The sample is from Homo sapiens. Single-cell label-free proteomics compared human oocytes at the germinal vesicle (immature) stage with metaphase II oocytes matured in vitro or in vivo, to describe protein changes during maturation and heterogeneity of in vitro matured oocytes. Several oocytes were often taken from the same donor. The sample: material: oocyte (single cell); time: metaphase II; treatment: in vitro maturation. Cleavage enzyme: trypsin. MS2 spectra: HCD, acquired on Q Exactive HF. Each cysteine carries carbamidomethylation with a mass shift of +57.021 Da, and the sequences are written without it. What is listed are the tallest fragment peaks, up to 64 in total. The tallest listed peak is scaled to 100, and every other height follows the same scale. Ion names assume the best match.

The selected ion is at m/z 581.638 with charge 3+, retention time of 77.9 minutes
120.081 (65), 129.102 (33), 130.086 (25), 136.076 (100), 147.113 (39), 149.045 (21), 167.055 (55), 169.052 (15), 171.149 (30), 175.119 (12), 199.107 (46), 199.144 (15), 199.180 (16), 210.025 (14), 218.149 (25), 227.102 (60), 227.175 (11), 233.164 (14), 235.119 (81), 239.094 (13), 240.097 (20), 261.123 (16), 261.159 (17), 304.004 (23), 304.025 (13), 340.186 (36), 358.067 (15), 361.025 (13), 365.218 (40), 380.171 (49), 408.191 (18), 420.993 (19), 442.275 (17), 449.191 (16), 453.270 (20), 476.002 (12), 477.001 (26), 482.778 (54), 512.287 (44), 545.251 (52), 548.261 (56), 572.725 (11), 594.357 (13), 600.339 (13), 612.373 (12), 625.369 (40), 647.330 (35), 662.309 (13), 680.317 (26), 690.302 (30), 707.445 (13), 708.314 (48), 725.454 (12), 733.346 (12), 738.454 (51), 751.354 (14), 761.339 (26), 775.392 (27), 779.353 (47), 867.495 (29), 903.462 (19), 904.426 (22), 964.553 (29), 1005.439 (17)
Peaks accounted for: y1 +K at 147.113, y2 +A at 218.149, y3 +F at 365.218, y4 +F at 512.287, y5 +L at 625.369, y6 +L at 738.454, y7 +E at 867.495, y8 +P at 964.553, y8(2+) at 482.778, b2 +HP at 235.119, b4 +YF at 545.251, b5 +Y at 708.314, b6 +A at 779.353, b8 +PE at 1005.439, y1-H2O at 129.102, y1-NH3 at 130.086, b3-H2O at 380.171, b5-H2O at 690.302, b6-H2O at 761.339, a5 at 680.317, a6 at 751.354, int. PE-CO at 199.107, int. LL-CO at 199.180, int. PE at 227.102, int. LL at 227.175, int. LF-CO at 233.164, int. PY at 261.123, int. LF at 261.159, int. PEL at 340.186, int. PYF at 408.191, int. PELL at 453.270, int. PELLF at 600.339, imm F at 120.081, imm Y at 136.076
Proposed peptide: HPYFYAPELLFFAK (almost certain)
Modified residues: none
Calculated monoisotopic mass: 1741.8868 Da
Explained intensity: 67%
Cleavages seen: 11 of 13
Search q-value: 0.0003
Taxon: Homo sapiens
Neutral mass: 1741.892 Da